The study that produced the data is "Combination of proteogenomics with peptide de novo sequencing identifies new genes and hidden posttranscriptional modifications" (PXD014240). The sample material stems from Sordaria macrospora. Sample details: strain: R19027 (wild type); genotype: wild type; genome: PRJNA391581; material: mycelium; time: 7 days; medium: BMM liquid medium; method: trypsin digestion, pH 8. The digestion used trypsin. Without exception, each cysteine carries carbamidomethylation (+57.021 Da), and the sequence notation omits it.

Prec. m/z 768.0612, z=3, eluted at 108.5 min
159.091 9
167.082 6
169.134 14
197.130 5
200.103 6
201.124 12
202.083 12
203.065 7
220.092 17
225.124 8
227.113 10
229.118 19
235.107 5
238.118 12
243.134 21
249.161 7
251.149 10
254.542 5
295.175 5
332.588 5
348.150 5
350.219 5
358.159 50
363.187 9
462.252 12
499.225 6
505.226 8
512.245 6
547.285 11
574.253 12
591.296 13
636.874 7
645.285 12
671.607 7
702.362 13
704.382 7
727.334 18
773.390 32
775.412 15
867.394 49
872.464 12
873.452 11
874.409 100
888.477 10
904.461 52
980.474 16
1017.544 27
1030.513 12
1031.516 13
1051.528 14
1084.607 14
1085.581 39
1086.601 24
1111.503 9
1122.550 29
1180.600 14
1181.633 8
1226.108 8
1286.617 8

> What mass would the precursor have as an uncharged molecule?
The expression (m/z − 1.00728) × 3 evaluates to 2301.162 Da.

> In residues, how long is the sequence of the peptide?
The peptide is 21 residues long.

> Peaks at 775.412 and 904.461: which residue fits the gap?
The step is 129.049; glutamate (E) has residue mass 129.043 and matches it.

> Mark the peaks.
363.19 (y3), 462.25 (y4), 591.30 (y5), 704.38 (y6), 775.41 (y7), 867.39 (b8), 904.46 (y8), 980.47 (b9), 1017.54 (y9), 1051.53 (b10), 1122.55 (b11), 1180.60 (y10)

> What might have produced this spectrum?
AGIHDMELLAAYLEALEVTDK
Confidence: 99%
Alternative assignments: none
Probably mixed in: HLVDFDFPASLEQTLGLAQSN, 3+, precursor 768.05. Ions: 220.09 (y2), 251.15 (b2), 348.15 (y3), 350.22 (b3), 727.33 (b6), 874.41 (b7)